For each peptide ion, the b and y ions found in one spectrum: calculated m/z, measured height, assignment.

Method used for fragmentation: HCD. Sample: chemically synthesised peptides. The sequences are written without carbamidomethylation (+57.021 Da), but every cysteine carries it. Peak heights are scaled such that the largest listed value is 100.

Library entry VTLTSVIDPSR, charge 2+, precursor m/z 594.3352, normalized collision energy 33
359.2037 100 <y3>
874.4629 40 <y8>
773.4152 39 <y7>
587.3148 32 <y5>
201.1234 23 <b2>
987.5469 19 <y9>
686.3832 17 <y6>
474.2307 14 <y4>
175.1190 5 <y1>
415.2551 5 <b4>
1088.5946 4 <y10>
314.2074 2 <b3>
502.2871 1 <b5>

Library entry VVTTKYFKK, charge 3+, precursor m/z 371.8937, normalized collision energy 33
585.3395 100 <y4>
147.1128 72 <y1>
713.4344 66 <y5>
275.2078 58 <y2>
422.2762 58 <y3>
814.4822 42 <y6>
458.2686 40 <y7 2+>
407.7447 27 <y6 2+>
199.1441 26 <b2>
915.5298 24 <y7>
357.2209 15 <y5 2+>
507.8028 9 <y8 2+>
293.1734 1 <y4 2+>

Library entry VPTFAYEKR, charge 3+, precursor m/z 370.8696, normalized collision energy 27
666.3569 100 <y5>
506.2665 93 <y8 2+>
813.4254 89 <y6>
457.7402 75 <y7 2+>
914.4730 55 <y7>
595.3198 50 <y4>
303.2139 39 <y2>
407.2163 39 <y6 2+>
432.2565 25 <y3>
175.1190 21 <y1>
333.6821 18 <y5 2+>
298.1635 7 <y4 2+>
197.1284 5 <b2>

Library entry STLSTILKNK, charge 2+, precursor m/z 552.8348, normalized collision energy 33
803.4985 100 <y7>
189.0870 52 <b2>
502.3347 41 <y4>
716.4665 41 <y6>
916.5826 41 <y8>
389.2507 32 <y3>
458.7949 31 <y8 2+>
261.1557 29 <y2>
302.1711 26 <b3>
615.4188 24 <y5>
402.2529 14 <y7 2+>
509.3188 10 <y9 2+>
147.1128 9 <y1>
358.7369 6 <y6 2+>
389.2031 5 <b4>
958.5568 3 <b9>
490.2508 2 <b5>
603.3348 2 <b6>

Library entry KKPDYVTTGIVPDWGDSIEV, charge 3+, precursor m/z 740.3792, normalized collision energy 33
118.0863 100 <y1>
1202.6780 55 <b11>
552.3084 43 <b10 2+>
1103.6095 43 <b10>
129.1022 41 <b2 2+>
247.1288 36 <y2>
601.8426 34 <b11 2+>
731.4086 23 <b6>
930.4623 23 <b17 2+>
990.5255 23 <b9>
495.7664 20 <b9 2+>
1017.4524 20 <y9>
257.1972 18 <b2>
886.9464 14 <b16 2+>
707.8824 11 <b13 2+>
632.3402 9 <b5>
800.9221 9 <b14 2+>
832.4564 9 <b7>
469.2769 7 <b4>
829.4329 7 <b15 2+>
1051.5256 7 <b19 2+>
360.2129 5 <y3>
650.3690 5 <b12 2+>
933.5040 5 <b8>
987.0044 5 <b18 2+>
1116.5208 5 <y10>
235.1421 2 <b4 2+>

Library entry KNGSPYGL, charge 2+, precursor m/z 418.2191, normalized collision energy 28
189.1234 100 <y2>
132.1019 78 <y1>
704.3362 64 <b7>
647.3148 50 <b6>
484.2514 32 <b5>
387.1987 19 <b4>
449.2395 9 <y4>
242.6293 3 <b5 2+>
300.1666 3 <b3>
243.1452 2 <b2>
324.1610 2 <b6 2+>
352.1867 2 <y3>
352.6718 2 <b7 2+>
536.2715 2 <y5>

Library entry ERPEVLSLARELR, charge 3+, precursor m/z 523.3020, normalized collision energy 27
640.8515 100 <b11 2+>
641.8775 67 <y11 2+>
288.2030 56 <y2>
697.3936 15 <b12 2+>
286.1510 14 <b2>
528.8298 14 <y9 2+>
175.1190 11 <y1>
611.3148 8 <b5>
512.2463 5 <b4>
406.2191 4 <b7 2+>
576.3302 4 <b10 2+>
417.2456 3 <y3>
724.3988 3 <b6>
811.4308 3 <b7>
422.7536 2 <y7 2+>
593.3511 2 <y10 2+>
479.2956 1 <y8 2+>

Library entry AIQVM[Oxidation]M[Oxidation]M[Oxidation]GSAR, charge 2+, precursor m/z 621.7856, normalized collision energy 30
313.1870 100 <b3>
930.3842 95 <y8>
831.3157 91 <y7>
185.1284 65 <b2>
529.7250 61 <y9 2+>
1058.4427 54 <y9>
684.2803 45 <y6>
390.2096 36 <y4>
416.1615 29 <y7 2+>
537.2449 26 <y5>
175.1190 22 <y1>
465.6957 22 <y8 2+>
586.2670 21 <y10 2+>
412.2554 16 <b4>
333.1881 7 <y3>
246.1561 6 <y2>
559.2908 4 <b5>

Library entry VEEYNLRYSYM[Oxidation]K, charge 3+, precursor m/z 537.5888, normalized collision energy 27
691.8241 100 <y10 2+>
756.3454 90 <y11 2+>
229.1183 23 <b2>
627.3028 22 <y9 2+>
545.7711 6 <y8 2+>
147.1128 4 <y1>
294.1482 3 <y2>
358.1609 2 <b3>
488.7497 2 <y7 2+>
1090.5350 2 <y8>
707.3069 1 <y5>
748.3512 1 <b6>
863.4080 1 <y6>
976.4921 1 <y7>

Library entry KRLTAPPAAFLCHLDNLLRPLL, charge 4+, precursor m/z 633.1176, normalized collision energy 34
334.2161 100 <b6 2+>
570.3722 51 <b5>
932.0191 36 <y16 2+>
382.7425 30 <b7 2+>
654.0328 28 <y17 3+>
418.2610 26 <b8 2+>
847.9742 20 <y14 2+>
883.4927 17 <y15 2+>
342.2387 15 <y3>
498.3398 15 <y4>
453.7796 14 <b9 2+>
953.5778 14 <y8>
611.4239 13 <y5>
812.4556 13 <y13 2+>
667.4250 10 <b6>
682.3794 10 <y11 2+>
738.9214 10 <y12 2+>
602.3641 9 <y10 2+>
838.5509 9 <y7>
1066.6619 8 <y9>
621.6818 7 <y16 3+>
499.3351 6 <b4>
285.6897 5 <b5 2+>
835.5148 5 <b8>
1203.7208 5 <y10>
132.1019 4 <y1>
527.3138 4 <b10 2+>
724.5080 4 <y6>
285.2033 3 <b2>
903.4776 3 <b16 2+>
906.5519 3 <b9>
245.1860 2 <y2>
488.6028 2 <b13 3+>
583.8558 2 <b11 2+>
663.8712 2 <b12 2+>
980.5455 2 <y17 2+>
1363.7515 2 <y11>
732.4006 1 <b13 2+>

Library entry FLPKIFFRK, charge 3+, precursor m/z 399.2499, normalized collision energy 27
468.2949 100 <y7 2+>
710.4348 30 <y5>
597.3508 16 <y4>
419.7685 10 <y6 2+>
524.8369 8 <y8 2+>
261.1598 7 <b2>
838.5298 6 <y6>
450.2823 4 <y3>
147.1128 1 <y1>
355.7210 1 <y5 2+>

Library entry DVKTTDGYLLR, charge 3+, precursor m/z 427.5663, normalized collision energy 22
401.2871 100 <y3>
288.2030 51 <y2>
533.7982 43 <y9 2+>
717.3414 26 <b7>
621.3719 17 <y5>
564.3504 14 <y4>
201.1472 13 <y3 2+>
215.1026 12 <b2>
880.4047 11 <b8>
660.3199 10 <b6>
175.1190 8 <y1>
282.6788 7 <y4 2+>
330.6636 4 <b6 2+>
545.2930 4 <b5>
736.3988 4 <y6>
311.1896 3 <y5 2+>
938.4942 3 <y8>
359.1743 2 <b7 2+>
444.2453 2 <b4>
837.4465 2 <y7>
583.3324 1 <y10 2+>

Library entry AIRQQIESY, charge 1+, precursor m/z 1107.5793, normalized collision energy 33
839.4734 100 <b7>
341.2296 68 <b3>
469.2881 41 <b4>
926.5054 27 <b8>
597.3467 19 <b5>
923.4581 15 <y7>
710.4308 11 <b6>
185.1284 9 <b2>

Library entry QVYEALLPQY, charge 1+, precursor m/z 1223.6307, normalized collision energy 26
704.3614 100 <b6>
817.4454 76 <b7>
407.1925 45 <y3>
591.2773 24 <b5>
520.2766 18 <y4>
228.1343 4 <b2>
391.1976 4 <b3>
310.1397 2 <y2>